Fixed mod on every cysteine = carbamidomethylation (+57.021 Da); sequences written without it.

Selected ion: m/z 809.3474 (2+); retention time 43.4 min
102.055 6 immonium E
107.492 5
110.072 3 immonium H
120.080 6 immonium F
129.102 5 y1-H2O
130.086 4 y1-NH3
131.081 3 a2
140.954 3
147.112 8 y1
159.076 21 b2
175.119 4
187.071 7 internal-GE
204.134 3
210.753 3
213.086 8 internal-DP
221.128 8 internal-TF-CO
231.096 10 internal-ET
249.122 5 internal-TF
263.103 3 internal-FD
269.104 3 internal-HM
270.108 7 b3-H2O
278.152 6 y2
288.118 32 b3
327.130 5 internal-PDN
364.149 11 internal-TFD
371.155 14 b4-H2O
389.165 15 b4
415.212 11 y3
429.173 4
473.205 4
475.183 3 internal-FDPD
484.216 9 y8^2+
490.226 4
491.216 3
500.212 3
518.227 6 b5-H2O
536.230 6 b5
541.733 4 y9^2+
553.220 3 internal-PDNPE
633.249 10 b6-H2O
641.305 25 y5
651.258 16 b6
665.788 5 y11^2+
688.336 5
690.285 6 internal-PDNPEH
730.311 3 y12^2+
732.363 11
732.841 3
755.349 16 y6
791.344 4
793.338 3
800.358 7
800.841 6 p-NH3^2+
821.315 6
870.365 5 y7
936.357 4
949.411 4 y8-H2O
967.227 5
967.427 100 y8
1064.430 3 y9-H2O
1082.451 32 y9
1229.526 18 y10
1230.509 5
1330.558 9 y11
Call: TGETFDPDNPEHMK (confidence 0.99)
PTMs: none
Monoisotopic mass: 1616.6777 Da
Share of listed intensity explained: 85%
Cleavages seen: 11 of 13
Neutral mass: 1616.680 Da
Residues whose order the peaks leave open: T1-G2, P10-E11

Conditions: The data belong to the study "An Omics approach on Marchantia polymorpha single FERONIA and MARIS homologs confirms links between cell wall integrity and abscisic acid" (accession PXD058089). Sample organism: Marchantia polymorpha. The sample: run type: fraction series; material: thallus with rhizoids; pooled conditions: Tak-1, Tak-2, Mpfer-1, Mpmri-1; extract: strong cation exchange fractionation; fraction: SCX fraction 5. For digestion, trypsin was used. Recorded with HCD fragmentation (instrument: Q Exactive Plus).